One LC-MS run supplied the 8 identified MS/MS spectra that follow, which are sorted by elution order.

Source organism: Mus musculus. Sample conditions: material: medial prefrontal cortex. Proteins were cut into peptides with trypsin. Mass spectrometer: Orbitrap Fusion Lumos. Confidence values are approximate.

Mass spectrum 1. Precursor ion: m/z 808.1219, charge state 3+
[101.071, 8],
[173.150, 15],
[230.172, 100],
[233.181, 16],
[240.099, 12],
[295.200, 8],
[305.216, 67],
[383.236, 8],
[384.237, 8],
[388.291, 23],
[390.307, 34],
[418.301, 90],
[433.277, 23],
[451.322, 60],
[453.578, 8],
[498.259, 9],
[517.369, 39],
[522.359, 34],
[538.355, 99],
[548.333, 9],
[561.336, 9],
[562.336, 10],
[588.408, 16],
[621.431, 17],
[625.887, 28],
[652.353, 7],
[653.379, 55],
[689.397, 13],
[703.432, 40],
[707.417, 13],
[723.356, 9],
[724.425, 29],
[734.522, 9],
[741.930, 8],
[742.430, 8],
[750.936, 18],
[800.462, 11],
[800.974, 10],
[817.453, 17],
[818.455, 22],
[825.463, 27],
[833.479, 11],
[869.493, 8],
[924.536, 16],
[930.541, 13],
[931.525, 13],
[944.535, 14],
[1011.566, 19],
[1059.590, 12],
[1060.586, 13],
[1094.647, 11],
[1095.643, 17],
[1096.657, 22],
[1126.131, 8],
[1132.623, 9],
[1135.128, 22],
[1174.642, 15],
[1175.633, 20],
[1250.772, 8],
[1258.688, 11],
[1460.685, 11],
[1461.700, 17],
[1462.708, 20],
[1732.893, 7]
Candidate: [+304.2071]-QQQQIENQQQMLVAK[+304.2071]
Probability correct: 0.99
Cleavages seen: 10 of 14
Assigned peaks:
[101.071, 8] "Imm-Q",
[173.150, 15] "n/a",
[230.172, 100] "n/a",
[233.181, 16] "n/a",
[240.099, 12] "n/a",
[295.200, 8] "n/a",
[305.216, 67] "intact tag",
[383.236, 8] "n/a",
[384.237, 8] "n/a",
[388.291, 23] "n/a",
[390.307, 34] "n/a",
[418.301, 90] "n/a",
[433.277, 23] "b1",
[451.322, 60] "y1",
[453.578, 8] "n/a",
[498.259, 9] "n/a",
[517.369, 39] "n/a",
[522.359, 34] "y2",
[538.355, 99] "n/a",
[548.333, 9] "n/a",
[561.336, 9] "b2",
[562.336, 10] "n/a",
[588.408, 16] "n/a",
[621.431, 17] "y3",
[625.887, 28] "n/a",
[652.353, 7] "n/a",
[653.379, 55] "n/a",
[689.397, 13] "b3",
[703.432, 40] "n/a",
[707.417, 13] "n/a",
[723.356, 9] "n/a",
[724.425, 29] "n/a",
[734.522, 9] "y4",
[741.930, 8] "n/a",
[742.430, 8] "n/a",
[750.936, 18] "n/a",
[800.462, 11] "n/a",
[800.974, 10] "n/a",
[817.453, 17] "b4",
[818.455, 22] "n/a",
[825.463, 27] "n/a",
[833.479, 11] "n/a",
[869.493, 8] "n/a",
[924.536, 16] "n/a",
[930.541, 13] "b5",
[931.525, 13] "y13 2+",
[944.535, 14] "n/a",
[1011.566, 19] "n/a",
[1059.590, 12] "b6",
[1060.586, 13] "b6 M+1",
[1094.647, 11] "n/a",
[1095.643, 17] "n/a",
[1096.657, 22] "n/a",
[1126.131, 8] "n/a",
[1132.623, 9] "n/a",
[1135.128, 22] "n/a",
[1174.642, 15] "n/a",
[1175.633, 20] "n/a",
[1250.772, 8] "n/a",
[1258.688, 11] "n/a",
[1460.685, 11] "n/a",
[1461.700, 17] "n/a",
[1462.708, 20] "n/a",
[1732.893, 7] "n/a"

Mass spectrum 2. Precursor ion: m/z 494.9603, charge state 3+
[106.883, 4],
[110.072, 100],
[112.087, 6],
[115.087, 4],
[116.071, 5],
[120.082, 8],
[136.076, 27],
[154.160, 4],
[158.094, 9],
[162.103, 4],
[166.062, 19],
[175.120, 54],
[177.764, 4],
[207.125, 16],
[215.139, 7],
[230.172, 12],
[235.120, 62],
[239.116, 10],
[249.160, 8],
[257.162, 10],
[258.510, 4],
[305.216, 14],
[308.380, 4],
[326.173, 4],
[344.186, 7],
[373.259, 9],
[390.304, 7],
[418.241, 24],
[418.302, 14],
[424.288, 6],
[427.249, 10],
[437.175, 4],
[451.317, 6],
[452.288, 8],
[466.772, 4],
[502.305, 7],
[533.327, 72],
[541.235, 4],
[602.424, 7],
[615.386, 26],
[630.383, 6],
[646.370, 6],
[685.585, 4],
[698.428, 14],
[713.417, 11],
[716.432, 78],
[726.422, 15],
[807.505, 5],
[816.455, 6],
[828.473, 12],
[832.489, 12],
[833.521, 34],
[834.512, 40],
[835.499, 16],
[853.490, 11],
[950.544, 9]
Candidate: [+304.2071]-LDPHTLEVVR
Probability correct: 0.99
Cleavages seen: 8 of 9
Assigned peaks:
[106.883, 4] "n/a",
[110.072, 100] "Imm-H",
[112.087, 6] "Imm-R-NH3",
[115.087, 4] "n/a",
[116.071, 5] "n/a",
[120.082, 8] "n/a",
[136.076, 27] "n/a",
[154.160, 4] "n/a",
[158.094, 9] "y1-NH3",
[162.103, 4] "n/a",
[166.062, 19] "n/a",
[175.120, 54] "y1",
[177.764, 4] "n/a",
[207.125, 16] "int PH-CO",
[215.139, 7] "int TL",
[230.172, 12] "n/a",
[235.120, 62] "int PH",
[239.116, 10] "int HT",
[249.160, 8] "n/a",
[257.162, 10] "y2-NH3",
[258.510, 4] "n/a",
[305.216, 14] "intact tag",
[308.380, 4] "n/a",
[326.173, 4] "int TLE-H2O",
[344.186, 7] "int TLE",
[373.259, 9] "y3",
[390.304, 7] "a1",
[418.241, 24] "y7-H2O 2+",
[418.302, 14] "b1",
[424.288, 6] "n/a",
[427.249, 10] "y7 2+",
[437.175, 4] "n/a",
[451.317, 6] "n/a",
[452.288, 8] "n/a",
[466.772, 4] "y8-H2O 2+",
[502.305, 7] "y4",
[533.327, 72] "b2",
[541.235, 4] "n/a",
[602.424, 7] "n/a",
[615.386, 26] "y5",
[630.383, 6] "b3",
[646.370, 6] "n/a",
[685.585, 4] "n/a",
[698.428, 14] "y6-H2O",
[713.417, 11] "n/a",
[716.432, 78] "y6",
[726.422, 15] "n/a",
[807.505, 5] "n/a",
[816.455, 6] "n/a",
[828.473, 12] "n/a",
[832.489, 12] "n/a",
[833.521, 34] "n/a",
[834.512, 40] "n/a",
[835.499, 16] "n/a",
[853.490, 11] "y7",
[950.544, 9] "y8"

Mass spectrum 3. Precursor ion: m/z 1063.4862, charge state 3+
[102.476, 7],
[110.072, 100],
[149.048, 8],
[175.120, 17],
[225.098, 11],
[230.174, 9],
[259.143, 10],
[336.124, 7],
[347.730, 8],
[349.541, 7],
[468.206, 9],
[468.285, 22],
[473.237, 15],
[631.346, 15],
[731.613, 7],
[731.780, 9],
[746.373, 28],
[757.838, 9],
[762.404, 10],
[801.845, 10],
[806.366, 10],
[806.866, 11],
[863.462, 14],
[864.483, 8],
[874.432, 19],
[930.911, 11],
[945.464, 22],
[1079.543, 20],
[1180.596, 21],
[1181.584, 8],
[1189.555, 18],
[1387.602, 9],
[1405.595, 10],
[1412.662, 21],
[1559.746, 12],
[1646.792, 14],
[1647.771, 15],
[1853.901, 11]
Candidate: [+304.2071]-YYDQAEDESHSFTMTSETNTATVTR
Probability correct: 0.99
Cleavages seen: 15 of 24
Assigned peaks:
[102.476, 7] "n/a",
[110.072, 100] "Imm-H",
[149.048, 8] "n/a",
[175.120, 17] "y1",
[225.098, 11] "int SH",
[230.174, 9] "n/a",
[259.143, 10] "y2-NH3",
[336.124, 7] "n/a",
[347.730, 8] "n/a",
[349.541, 7] "n/a",
[468.206, 9] "n/a",
[468.285, 22] "b1",
[473.237, 15] "n/a",
[631.346, 15] "b2",
[731.613, 7] "n/a",
[731.780, 9] "n/a",
[746.373, 28] "b3",
[757.838, 9] "n/a",
[762.404, 10] "y7",
[801.845, 10] "n/a",
[806.366, 10] "b11-H2O 2+",
[806.866, 11] "b11-H2O 2+ M+1",
[863.462, 14] "y8",
[864.483, 8] "n/a",
[874.432, 19] "b4",
[930.911, 11] "b13-NH3 2+",
[945.464, 22] "b5",
[1079.543, 20] "y10",
[1180.596, 21] "y11",
[1181.584, 8] "n/a",
[1189.555, 18] "b7",
[1387.602, 9] "b9-H2O",
[1405.595, 10] "b9",
[1412.662, 21] "y13",
[1559.746, 12] "y14",
[1646.792, 14] "y15",
[1647.771, 15] "n/a",
[1853.901, 11] "n/a"

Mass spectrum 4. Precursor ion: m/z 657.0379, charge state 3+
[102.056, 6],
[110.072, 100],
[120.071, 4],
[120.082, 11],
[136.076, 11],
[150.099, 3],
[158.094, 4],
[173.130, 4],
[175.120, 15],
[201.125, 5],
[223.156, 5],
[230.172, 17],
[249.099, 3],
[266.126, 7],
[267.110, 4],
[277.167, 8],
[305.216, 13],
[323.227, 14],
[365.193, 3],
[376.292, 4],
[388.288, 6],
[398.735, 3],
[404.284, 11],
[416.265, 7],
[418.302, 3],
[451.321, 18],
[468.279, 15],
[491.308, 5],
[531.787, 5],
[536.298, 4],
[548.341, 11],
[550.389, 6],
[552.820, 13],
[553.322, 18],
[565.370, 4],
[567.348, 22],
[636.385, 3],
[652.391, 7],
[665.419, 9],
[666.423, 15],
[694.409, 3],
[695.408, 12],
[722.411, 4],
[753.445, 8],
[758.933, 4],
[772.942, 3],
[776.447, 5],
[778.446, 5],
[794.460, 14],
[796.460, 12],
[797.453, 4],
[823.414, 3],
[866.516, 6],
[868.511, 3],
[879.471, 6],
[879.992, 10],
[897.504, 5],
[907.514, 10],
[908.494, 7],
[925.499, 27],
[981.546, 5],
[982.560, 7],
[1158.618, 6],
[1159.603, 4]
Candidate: [+304.2071]-VSGFTEHIEDVK[+304.2071]
Probability correct: 0.99
Cleavages seen: 10 of 11
Assigned peaks:
[102.056, 6] "Imm-E",
[110.072, 100] "Imm-H",
[120.071, 4] "n/a",
[120.082, 11] "Imm-F",
[136.076, 11] "n/a",
[150.099, 3] "n/a",
[158.094, 4] "n/a",
[173.130, 4] "n/a",
[175.120, 15] "n/a",
[201.125, 5] "n/a",
[223.156, 5] "n/a",
[230.172, 17] "n/a",
[249.099, 3] "int EH-H2O",
[266.126, 7] "n/a",
[267.110, 4] "int EH",
[277.167, 8] "n/a",
[305.216, 13] "intact tag",
[323.227, 14] "n/a",
[365.193, 3] "n/a",
[376.292, 4] "a1",
[388.288, 6] "n/a",
[398.735, 3] "n/a",
[404.284, 11] "b1",
[416.265, 7] "n/a",
[418.302, 3] "n/a",
[451.321, 18] "y1",
[468.279, 15] "n/a",
[491.308, 5] "n/a",
[531.787, 5] "b7 2+",
[536.298, 4] "n/a",
[548.341, 11] "b3",
[550.389, 6] "y2",
[552.820, 13] "n/a",
[553.322, 18] "n/a",
[565.370, 4] "n/a",
[567.348, 22] "n/a",
[636.385, 3] "n/a",
[652.391, 7] "n/a",
[665.419, 9] "y3",
[666.423, 15] "n/a",
[694.409, 3] "n/a",
[695.408, 12] "b4",
[722.411, 4] "n/a",
[753.445, 8] "n/a",
[758.933, 4] "n/a",
[772.942, 3] "n/a",
[776.447, 5] "y4-H2O",
[778.446, 5] "b5-H2O",
[794.460, 14] "y4",
[796.460, 12] "b5",
[797.453, 4] "n/a",
[823.414, 3] "n/a",
[866.516, 6] "n/a",
[868.511, 3] "n/a",
[879.471, 6] "n/a",
[879.992, 10] "n/a",
[897.504, 5] "a6",
[907.514, 10] "n/a",
[908.494, 7] "n/a",
[925.499, 27] "b6",
[981.546, 5] "n/a",
[982.560, 7] "n/a",
[1158.618, 6] "n/a",
[1159.603, 4] "n/a"

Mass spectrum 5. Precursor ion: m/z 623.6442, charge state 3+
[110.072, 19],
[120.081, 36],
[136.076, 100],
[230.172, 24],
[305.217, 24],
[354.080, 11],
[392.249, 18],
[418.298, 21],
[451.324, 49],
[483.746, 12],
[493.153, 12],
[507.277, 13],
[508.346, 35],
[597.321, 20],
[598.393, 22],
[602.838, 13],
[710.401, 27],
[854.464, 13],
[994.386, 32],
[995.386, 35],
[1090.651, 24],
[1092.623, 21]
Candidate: [+304.2071]-QFM[+15.9949]C[+57.0215]QWC[+57.0215]GK[+304.2071]
Probability correct: 0.90
Cleavages seen: 3 of 8
Assigned peaks:
[110.072, 19] "n/a",
[120.081, 36] "Imm-F",
[136.076, 100] "n/a",
[230.172, 24] "n/a",
[305.217, 24] "intact tag",
[354.080, 11] "n/a",
[392.249, 18] "n/a",
[418.298, 21] "n/a",
[451.324, 49] "y1",
[483.746, 12] "n/a",
[493.153, 12] "n/a",
[507.277, 13] "n/a",
[508.346, 35] "y2",
[597.321, 20] "n/a",
[598.393, 22] "n/a",
[602.838, 13] "n/a",
[710.401, 27] "n/a",
[854.464, 13] "y4",
[994.386, 32] "n/a",
[995.386, 35] "n/a",
[1090.651, 24] "n/a",
[1092.623, 21] "n/a"

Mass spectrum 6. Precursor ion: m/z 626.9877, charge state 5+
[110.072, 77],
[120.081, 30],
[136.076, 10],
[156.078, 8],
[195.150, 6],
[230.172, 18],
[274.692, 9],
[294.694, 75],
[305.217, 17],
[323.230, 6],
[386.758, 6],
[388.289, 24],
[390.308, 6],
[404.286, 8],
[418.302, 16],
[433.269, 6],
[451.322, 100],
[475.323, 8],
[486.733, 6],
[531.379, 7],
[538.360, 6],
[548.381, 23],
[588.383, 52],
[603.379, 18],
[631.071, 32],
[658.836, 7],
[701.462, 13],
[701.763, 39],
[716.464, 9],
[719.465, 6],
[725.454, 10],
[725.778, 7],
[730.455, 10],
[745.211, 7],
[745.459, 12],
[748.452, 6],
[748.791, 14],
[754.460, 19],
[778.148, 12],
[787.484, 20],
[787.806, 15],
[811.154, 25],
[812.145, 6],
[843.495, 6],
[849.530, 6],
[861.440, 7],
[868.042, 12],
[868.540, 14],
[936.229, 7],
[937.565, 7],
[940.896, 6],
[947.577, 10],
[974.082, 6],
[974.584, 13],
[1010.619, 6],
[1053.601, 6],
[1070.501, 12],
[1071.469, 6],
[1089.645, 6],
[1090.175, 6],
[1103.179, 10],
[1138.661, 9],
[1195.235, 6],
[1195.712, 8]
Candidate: [+304.2071]-ILSTIDRELLK[+304.2071]PNASVALHK[+304.2071]
Probability correct: 0.90
Cleavages seen: 9 of 19
Assigned peaks:
[110.072, 77] "Imm-H",
[120.081, 30] "n/a",
[136.076, 10] "n/a",
[156.078, 8] "n/a",
[195.150, 6] "n/a",
[230.172, 18] "n/a",
[274.692, 9] "n/a",
[294.694, 75] "y2 2+",
[305.217, 17] "intact tag",
[323.230, 6] "n/a",
[386.758, 6] "y4 2+",
[388.289, 24] "n/a",
[390.308, 6] "a1",
[404.286, 8] "n/a",
[418.302, 16] "b1",
[433.269, 6] "n/a",
[451.322, 100] "y1",
[475.323, 8] "n/a",
[486.733, 6] "n/a",
[531.379, 7] "b2",
[538.360, 6] "n/a",
[548.381, 23] "n/a",
[588.383, 52] "y2",
[603.379, 18] "n/a",
[631.071, 32] "b11 3+",
[658.836, 7] "n/a",
[701.462, 13] "y3",
[701.763, 39] "n/a",
[716.464, 9] "n/a",
[719.465, 6] "b4",
[725.454, 10] "n/a",
[725.778, 7] "n/a",
[730.455, 10] "n/a",
[745.211, 7] "n/a",
[745.459, 12] "n/a",
[748.452, 6] "n/a",
[748.791, 14] "n/a",
[754.460, 19] "n/a",
[778.148, 12] "n/a",
[787.484, 20] "n/a",
[787.806, 15] "n/a",
[811.154, 25] "n/a",
[812.145, 6] "n/a",
[843.495, 6] "n/a",
[849.530, 6] "n/a",
[861.440, 7] "n/a",
[868.042, 12] "n/a",
[868.540, 14] "n/a",
[936.229, 7] "n/a",
[937.565, 7] "n/a",
[940.896, 6] "n/a",
[947.577, 10] "b6",
[974.082, 6] "n/a",
[974.584, 13] "n/a",
[1010.619, 6] "n/a",
[1053.601, 6] "n/a",
[1070.501, 12] "n/a",
[1071.469, 6] "n/a",
[1089.645, 6] "n/a",
[1090.175, 6] "n/a",
[1103.179, 10] "n/a",
[1138.661, 9] "n/a",
[1195.235, 6] "n/a",
[1195.712, 8] "n/a"

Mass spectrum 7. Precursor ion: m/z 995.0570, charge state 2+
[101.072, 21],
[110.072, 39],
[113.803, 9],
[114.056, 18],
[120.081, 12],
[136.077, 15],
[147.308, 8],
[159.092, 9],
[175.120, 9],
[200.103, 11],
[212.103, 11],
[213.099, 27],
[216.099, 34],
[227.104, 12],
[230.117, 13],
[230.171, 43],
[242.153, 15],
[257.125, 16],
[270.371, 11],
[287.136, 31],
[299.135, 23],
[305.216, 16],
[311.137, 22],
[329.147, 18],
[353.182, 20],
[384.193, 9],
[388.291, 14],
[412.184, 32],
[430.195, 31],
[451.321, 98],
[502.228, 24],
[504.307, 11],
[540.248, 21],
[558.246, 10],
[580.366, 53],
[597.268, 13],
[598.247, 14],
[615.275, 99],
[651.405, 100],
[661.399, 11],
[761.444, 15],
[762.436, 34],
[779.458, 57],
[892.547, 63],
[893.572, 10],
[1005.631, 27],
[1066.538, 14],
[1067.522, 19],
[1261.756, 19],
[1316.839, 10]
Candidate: [+42.0106]-ASQTQGIQQLLQAEK[+304.2071]
Probability correct: 0.99
Cleavages seen: 11 of 14
Assigned peaks:
[101.072, 21] "Imm-Q",
[110.072, 39] "n/a",
[113.803, 9] "n/a",
[114.056, 18] "b1",
[120.081, 12] "n/a",
[136.077, 15] "n/a",
[147.308, 8] "n/a",
[159.092, 9] "n/a",
[175.120, 9] "n/a",
[200.103, 11] "int QA",
[212.103, 11] "int QT-H2O",
[213.099, 27] "n/a",
[216.099, 34] "int SQ",
[227.104, 12] "n/a",
[230.117, 13] "int QT",
[230.171, 43] "n/a",
[242.153, 15] "int IQ",
[257.125, 16] "int QQ",
[270.371, 11] "n/a",
[287.136, 31] "int TQG",
[299.135, 23] "n/a",
[305.216, 16] "intact tag",
[311.137, 22] "b3-H2O",
[329.147, 18] "b3",
[353.182, 20] "n/a",
[384.193, 9] "n/a",
[388.291, 14] "n/a",
[412.184, 32] "b4-H2O",
[430.195, 31] "b4",
[451.321, 98] "y1",
[502.228, 24] "n/a",
[504.307, 11] "n/a",
[540.248, 21] "b5-H2O",
[558.246, 10] "n/a",
[580.366, 53] "y2",
[597.268, 13] "b6-H2O",
[598.247, 14] "b6-NH3",
[615.275, 99] "b6",
[651.405, 100] "y3",
[661.399, 11] "n/a",
[761.444, 15] "y4-H2O",
[762.436, 34] "y4-NH3",
[779.458, 57] "y4",
[892.547, 63] "y5",
[893.572, 10] "n/a",
[1005.631, 27] "y6",
[1066.538, 14] "n/a",
[1067.522, 19] "n/a",
[1261.756, 19] "y8",
[1316.839, 10] "n/a"

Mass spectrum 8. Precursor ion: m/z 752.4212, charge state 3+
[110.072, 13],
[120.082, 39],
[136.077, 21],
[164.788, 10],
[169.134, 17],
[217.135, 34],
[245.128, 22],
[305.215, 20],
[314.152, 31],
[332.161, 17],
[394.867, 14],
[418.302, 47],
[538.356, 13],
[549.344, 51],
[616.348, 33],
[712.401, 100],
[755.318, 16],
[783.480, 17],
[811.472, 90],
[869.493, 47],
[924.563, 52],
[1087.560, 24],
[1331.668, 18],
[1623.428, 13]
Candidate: [+304.2071]-IMYVLPFSMGPVGSPLSR
Probability correct: 0.90
Cleavages seen: 8 of 17
Assigned peaks:
[110.072, 13] "n/a",
[120.082, 39] "Imm-F",
[136.077, 21] "Imm-Y",
[164.788, 10] "n/a",
[169.134, 17] "n/a",
[217.135, 34] "n/a",
[245.128, 22] "y2-NH3",
[305.215, 20] "intact tag",
[314.152, 31] "int PFS-H2O",
[332.161, 17] "int PFS",
[394.867, 14] "n/a",
[418.302, 47] "b1",
[538.356, 13] "n/a",
[549.344, 51] "b2",
[616.348, 33] "y6",
[712.401, 100] "b3",
[755.318, 16] "n/a",
[783.480, 17] "a4",
[811.472, 90] "b4",
[869.493, 47] "y9",
[924.563, 52] "b5",
[1087.560, 24] "y11",
[1331.668, 18] "y13",
[1623.428, 13] "n/a"